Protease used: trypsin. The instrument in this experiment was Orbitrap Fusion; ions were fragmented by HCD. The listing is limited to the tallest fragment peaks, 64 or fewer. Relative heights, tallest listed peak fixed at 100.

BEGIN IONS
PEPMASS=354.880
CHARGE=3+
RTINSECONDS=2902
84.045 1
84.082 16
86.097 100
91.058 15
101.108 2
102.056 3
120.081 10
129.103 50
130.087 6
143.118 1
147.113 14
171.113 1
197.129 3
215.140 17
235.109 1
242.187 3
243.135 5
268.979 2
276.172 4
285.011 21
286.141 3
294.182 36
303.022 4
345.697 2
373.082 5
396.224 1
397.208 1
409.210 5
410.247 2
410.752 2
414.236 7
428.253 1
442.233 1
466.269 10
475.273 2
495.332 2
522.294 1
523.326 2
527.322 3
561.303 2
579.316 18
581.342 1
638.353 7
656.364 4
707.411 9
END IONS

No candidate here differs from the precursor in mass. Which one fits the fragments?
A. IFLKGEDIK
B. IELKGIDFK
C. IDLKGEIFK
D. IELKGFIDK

The answer is B, IELKGIDFK. The b and y ion matches total 2 for A, 9 for B, 5 for C and 7 for D.

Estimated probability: 99%
Ion assignments: imm. L/I (86.097); y1-H2O (129.103); y2 (294.182); y5 (579.316); a2 (215.140); imm. K-NH3 (84.082); y1 (147.113); imm. F (120.081); y8-H2O 2+ (466.269); y6 (707.411); int. KGID (414.236); y1-NH3 (130.087); y3 (409.210); b2 (243.135); y2-H2O (276.172); int. GID (286.141); imm. E (102.056); int. LK (242.187); y7 2+ (410.752); y6-NH3 2+ (345.697); b5-H2O (523.326); y5-H2O (561.303); imm. K (101.108); y8 2+ (475.273); int. ELKG (428.253); int. GI-CO (143.118); int. GI (171.113); imm. E-H2O (84.045); y4 (522.294)